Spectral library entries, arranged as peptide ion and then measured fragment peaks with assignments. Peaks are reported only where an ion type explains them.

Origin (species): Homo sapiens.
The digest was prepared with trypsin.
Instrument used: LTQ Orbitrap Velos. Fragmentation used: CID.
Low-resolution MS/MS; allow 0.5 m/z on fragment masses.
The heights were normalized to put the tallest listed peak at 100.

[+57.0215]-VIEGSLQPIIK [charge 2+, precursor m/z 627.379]
242.22 = 31 a2 or y2-H2O
260.32 = 4 y2
270.19 = 18 b2
399.25 = 26 b3
400.31 = 3 b3 13C
456.28 = 8 b4
457.33 = 3 b4 13C
470.34 = 82 y4
471.33 = 17 y4 13C
525.18 = 11 b5-H2O
526.27 = 3 b5-H2O 13C
543.25 = 10 b5
544.33 = 2 b5 13C
581.35 = 4 y5-NH3
598.39 = 31 y5
599.38 = 8 y5 13C
618.50 = 29 precursor-H2O(2+)
638.32 = 27 b6-H2O
639.28 = 6 b6-H2O 13C
656.34 = 9 b6
711.56 = 11 y6
712.56 = 5 y6 13C
766.40 = 2 b7-H2O
784.43 = 51 b7
785.45 = 13 b7 13C
798.56 = 13 y7
799.51 = 3 y7 13C
855.53 = 48 y8
856.52 = 16 y8 13C
967.58 = 5 y9-NH3
984.58 = 100 y9
985.59 = 48 y9 13C
994.64 = 5 b9
995.62 = 2 b9 13C
1107.64 = 23 b10
1108.67 = 8 b10 13C
Certainty: 0.90